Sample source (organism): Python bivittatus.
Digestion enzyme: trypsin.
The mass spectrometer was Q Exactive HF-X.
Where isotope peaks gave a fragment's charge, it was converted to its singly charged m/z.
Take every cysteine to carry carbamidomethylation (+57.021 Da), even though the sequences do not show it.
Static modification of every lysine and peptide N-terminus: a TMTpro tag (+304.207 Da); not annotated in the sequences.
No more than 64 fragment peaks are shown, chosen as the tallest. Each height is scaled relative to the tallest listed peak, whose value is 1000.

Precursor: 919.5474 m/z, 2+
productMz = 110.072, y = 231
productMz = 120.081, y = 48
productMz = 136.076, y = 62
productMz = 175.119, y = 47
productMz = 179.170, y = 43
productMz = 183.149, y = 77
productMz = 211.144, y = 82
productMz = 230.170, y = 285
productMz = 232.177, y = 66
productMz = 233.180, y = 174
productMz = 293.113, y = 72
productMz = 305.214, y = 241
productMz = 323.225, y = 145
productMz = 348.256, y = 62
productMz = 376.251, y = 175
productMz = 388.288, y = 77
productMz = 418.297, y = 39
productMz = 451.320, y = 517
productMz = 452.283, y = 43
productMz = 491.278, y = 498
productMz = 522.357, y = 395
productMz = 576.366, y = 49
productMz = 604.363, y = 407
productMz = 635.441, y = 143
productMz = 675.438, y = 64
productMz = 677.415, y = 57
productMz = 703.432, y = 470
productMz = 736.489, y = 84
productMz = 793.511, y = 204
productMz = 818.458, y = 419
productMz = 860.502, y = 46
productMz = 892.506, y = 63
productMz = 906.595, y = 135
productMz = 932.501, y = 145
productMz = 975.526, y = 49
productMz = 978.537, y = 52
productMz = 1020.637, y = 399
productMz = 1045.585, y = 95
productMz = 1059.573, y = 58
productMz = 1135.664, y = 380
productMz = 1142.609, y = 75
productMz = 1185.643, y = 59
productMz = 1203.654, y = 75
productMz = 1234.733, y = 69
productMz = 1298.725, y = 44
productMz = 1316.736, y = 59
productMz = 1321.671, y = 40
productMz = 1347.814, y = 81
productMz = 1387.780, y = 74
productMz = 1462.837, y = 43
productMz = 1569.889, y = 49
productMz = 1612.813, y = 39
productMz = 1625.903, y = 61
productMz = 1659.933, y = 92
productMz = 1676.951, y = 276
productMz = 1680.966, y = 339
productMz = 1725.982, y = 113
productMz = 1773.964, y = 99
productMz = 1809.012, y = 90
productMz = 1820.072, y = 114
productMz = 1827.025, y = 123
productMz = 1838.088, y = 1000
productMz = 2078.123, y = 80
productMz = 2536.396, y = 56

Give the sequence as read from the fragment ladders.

A precursor at m/z 919.5474 with charge 2+ means a neutral mass of 1837.080 Da.

y ions read from the C-terminal end; the starting point is water plus a proton (19.018):
y1 451.320: +432.302 = K(+304.21)
y2 522.357: +71.037 = A
y3 635.441: +113.084 = L/I
y4 736.489: +101.048 = T
y5 793.511: +57.022 = G
y6 906.595: +113.084 = L/I
y7 1020.637: +114.042 = N
y8 1135.664: +115.027 = perhaps D
y9 1234.733: +99.069 = V
y10 1347.814: +113.081 = L/I
y11 1462.837: +115.023 = D
What is left from the last y ion to MH+: 375.25 = A with the terminal +304.21

b ladder, read from the N-terminal end, beginning with a proton (1.007):
b1 376.251: +375.244 = A with the terminal +304.21
b2 491.278: +115.027 = D
b3 604.363: +113.085 = L/I
b4 703.432: +99.069 = V
b5 818.458: +115.026 = perhaps D
b6 932.501: +114.043 = N
b7 1045.585: +113.084 = L/I
b9 1203.654: +158.069 = a gap that fits A + S, or G + T (order open)
b10 1316.736: +113.082 = L/I
b11 1387.780: +71.044 = A
Final b -> MH+ less water: 432.30 = K(+304.21)

Sequence with mass gaps: ADLV<115.026>NLGTLAK. Any L could be I.

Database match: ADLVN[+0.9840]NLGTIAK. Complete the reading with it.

115.026: N[+0.9840], 115.027 by calculation
Its calculated mass is 1837.081 Da, and the precursor gives 1837.080.

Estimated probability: 0.99
What each peak is:
451.320,y1+ +K
522.357,y2+ +A
635.441,y3+ +I
736.489,y4+ +T
793.511,y5+ +G
906.595,y6+ +L
1020.637,y7+ +N
1135.664,y8+ +N[+0.9840]
1234.733,y9+ +V
1347.814,y10+ +L
1462.837,y11+ +D
376.251,b1+ +A
491.278,b2+ +D
604.363,b3+ +L
703.432,b4+ +V
818.458,b5+ +N[+0.9840]
932.501,b6+ +N
1045.585,b7+ +L
1203.654,b9+ +GT
1316.736,b10+ +I
1387.780,b11+ +A
1185.643,b9-H2O+
1298.725,b10-H2O+
348.256,a1+
576.366,a3+
675.438,a4+
1838.088,parent+
305.214,intact tag